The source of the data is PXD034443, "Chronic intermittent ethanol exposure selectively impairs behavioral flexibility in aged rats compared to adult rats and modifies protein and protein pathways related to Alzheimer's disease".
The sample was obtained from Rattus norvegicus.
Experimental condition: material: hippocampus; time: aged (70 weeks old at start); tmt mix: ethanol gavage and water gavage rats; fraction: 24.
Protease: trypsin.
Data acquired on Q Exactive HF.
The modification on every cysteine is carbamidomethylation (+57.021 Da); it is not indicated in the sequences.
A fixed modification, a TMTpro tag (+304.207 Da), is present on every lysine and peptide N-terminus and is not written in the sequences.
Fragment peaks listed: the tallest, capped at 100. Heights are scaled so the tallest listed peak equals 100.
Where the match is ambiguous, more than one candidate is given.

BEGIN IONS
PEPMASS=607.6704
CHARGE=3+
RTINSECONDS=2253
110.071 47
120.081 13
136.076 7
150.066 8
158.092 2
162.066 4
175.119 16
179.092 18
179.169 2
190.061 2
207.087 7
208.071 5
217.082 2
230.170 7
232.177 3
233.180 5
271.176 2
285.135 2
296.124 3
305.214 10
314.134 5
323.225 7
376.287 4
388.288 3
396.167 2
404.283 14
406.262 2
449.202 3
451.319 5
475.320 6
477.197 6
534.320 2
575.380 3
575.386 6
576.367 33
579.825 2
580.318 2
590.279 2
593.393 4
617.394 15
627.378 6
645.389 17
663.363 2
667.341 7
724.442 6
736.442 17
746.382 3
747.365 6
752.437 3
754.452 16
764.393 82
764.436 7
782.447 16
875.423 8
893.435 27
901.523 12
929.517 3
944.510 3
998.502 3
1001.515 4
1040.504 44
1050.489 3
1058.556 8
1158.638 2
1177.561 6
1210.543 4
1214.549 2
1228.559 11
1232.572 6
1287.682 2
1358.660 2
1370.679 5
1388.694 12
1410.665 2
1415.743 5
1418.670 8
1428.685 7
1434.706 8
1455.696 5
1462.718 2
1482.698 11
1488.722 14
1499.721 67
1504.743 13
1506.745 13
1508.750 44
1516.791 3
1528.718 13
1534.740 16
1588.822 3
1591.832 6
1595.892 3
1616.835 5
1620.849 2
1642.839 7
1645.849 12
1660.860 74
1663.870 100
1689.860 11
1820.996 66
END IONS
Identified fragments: no assignments
Match: unassigned
Precursor neutral mass: 1819.989 Da